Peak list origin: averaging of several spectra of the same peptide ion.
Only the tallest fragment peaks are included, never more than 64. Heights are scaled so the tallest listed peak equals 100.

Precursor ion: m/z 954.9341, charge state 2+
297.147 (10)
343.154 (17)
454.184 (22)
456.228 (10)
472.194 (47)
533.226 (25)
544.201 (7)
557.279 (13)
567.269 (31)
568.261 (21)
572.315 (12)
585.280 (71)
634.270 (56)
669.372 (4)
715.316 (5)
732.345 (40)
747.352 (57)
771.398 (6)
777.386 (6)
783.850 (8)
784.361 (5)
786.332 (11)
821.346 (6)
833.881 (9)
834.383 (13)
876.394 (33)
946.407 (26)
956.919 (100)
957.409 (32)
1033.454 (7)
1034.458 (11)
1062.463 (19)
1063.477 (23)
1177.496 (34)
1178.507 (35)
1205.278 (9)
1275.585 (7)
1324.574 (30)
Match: ENVEIFDWELTNEDR
Match confidence: very strong
Competing matches: n/a
Mods: none; Molecular formula: C83H121N21O31; Theoretical neutral mass: 1907.8537 Da; Backbone bonds with an ion: 9 of 14; Order taken from the database: E1-V3, N12-R15
Peak labels: 533.23 y4, 634.27 y5, 747.35 y6, 876.39 y7, 1062.46 y8, 1177.50 y9, 1324.57 y10, 783.85 y12^2, 343.15 b3, 472.19 b4, 585.28 b5, 732.35 b6, 1033.45 b8, 1275.59 b10, 454.18 b4-H2O, 567.27 b5-H2O, 568.26 b5-NH3, 715.32 b6-NH3, 557.28 a5, 946.41 precursor-NH3^2, 784.36 y12^2 M+1, 1063.48 y8 M+1, 1178.51 y9 M+1

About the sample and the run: The sample derives from Zea mays. Ions fragmented via CID.